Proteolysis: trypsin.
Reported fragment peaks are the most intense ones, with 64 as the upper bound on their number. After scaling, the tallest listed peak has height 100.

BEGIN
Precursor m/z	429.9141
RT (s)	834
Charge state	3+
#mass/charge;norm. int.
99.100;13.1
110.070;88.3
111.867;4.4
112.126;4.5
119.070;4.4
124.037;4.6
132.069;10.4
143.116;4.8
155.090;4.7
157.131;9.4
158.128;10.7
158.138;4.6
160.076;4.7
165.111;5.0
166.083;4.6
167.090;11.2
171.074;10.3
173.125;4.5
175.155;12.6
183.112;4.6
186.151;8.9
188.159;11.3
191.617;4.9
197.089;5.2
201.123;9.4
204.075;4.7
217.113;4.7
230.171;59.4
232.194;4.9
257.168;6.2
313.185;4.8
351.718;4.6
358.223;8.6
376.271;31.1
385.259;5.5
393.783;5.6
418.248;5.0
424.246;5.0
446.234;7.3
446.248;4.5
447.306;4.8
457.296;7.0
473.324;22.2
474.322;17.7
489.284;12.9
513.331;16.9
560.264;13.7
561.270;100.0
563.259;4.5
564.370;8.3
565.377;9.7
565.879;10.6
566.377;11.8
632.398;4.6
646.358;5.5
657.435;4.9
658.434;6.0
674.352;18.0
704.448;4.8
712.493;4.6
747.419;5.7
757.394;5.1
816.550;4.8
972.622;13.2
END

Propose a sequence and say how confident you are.
#1 [+229.1629]-SEDITHK[+229.1629] | 90%

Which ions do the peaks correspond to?
561.270 b3, 110.070 imm(H), 230.171 intact tag, 376.271 y1, 674.352 b4, 513.331 y2, 257.168 y2(2+), 646.358 a4, 757.394 b5-H2O, 418.248 a2, 424.246 precursor-NH3(3+), 446.248 b2

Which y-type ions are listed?
y1 and y2.

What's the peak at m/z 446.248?
m/z 446.248 = b2; the first 2 residues (SE), charge 1+.